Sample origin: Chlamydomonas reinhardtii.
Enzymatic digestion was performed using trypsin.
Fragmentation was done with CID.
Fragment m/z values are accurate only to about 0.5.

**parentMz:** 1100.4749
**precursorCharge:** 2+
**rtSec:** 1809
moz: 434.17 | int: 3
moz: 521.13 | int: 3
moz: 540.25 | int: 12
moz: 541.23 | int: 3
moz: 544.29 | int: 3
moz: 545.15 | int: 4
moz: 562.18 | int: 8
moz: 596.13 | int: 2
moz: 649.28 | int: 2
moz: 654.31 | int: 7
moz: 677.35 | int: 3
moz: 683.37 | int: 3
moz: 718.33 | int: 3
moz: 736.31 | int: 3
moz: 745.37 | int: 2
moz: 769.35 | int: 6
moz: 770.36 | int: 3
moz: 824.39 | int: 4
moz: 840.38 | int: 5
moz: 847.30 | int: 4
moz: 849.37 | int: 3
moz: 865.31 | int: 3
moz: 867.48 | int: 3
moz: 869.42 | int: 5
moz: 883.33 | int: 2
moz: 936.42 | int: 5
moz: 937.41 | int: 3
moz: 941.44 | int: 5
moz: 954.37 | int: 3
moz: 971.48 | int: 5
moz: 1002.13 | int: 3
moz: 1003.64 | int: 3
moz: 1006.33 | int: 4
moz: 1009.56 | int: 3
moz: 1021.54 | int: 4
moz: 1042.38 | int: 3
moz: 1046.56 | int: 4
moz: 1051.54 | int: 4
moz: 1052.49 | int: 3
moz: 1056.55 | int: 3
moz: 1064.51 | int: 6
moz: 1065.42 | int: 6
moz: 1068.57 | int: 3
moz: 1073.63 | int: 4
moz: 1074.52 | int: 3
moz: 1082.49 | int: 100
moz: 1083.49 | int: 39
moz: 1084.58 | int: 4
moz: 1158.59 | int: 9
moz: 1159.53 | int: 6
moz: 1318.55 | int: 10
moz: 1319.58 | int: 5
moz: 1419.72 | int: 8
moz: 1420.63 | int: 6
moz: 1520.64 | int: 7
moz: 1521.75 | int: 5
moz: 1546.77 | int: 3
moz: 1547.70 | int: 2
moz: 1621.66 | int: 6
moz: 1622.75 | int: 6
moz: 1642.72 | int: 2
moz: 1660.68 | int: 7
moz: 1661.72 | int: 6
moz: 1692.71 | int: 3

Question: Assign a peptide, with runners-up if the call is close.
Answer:
1) SAFTTATTTC(+57.02)GC(+57.02)TADNPGGGPR [0.99]

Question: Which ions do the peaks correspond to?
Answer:
540.25  y6
541.23  y6 iso1
562.18  b6-NH3
654.31  y7
769.35  y8
770.36  y8 iso1
840.38  y9
941.44  y10
1021.54  y20(2+)
1042.38  b10
1082.49  b11-NH3
1083.49  b11-NH3 iso1
1158.59  y12
1159.53  y12 iso1
1318.55  y13
1319.58  y13 iso1
1419.72  y14
1420.63  y14 iso1
1520.64  y15
1521.75  y15 iso1
1621.66  y16
1622.75  y16 iso1
1642.72  b16-H2O
1660.68  b16
1661.72  b16 iso1
1692.71  y17

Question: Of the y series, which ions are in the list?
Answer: y6, y7, y8, y9, y10, y12, y13, y14, y15, y16, y17 and y20.

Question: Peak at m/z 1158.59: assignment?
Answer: m/z 1158.59 corresponds to y12, i.e. the last 12 residues (GCTADNPGGGPR), charge 1+.

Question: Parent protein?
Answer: Chitinase (CHLRE_10g458350v5, A0A2K3DBP7), residues 6594 to 6615.

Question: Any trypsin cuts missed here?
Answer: Missed cleavages: none.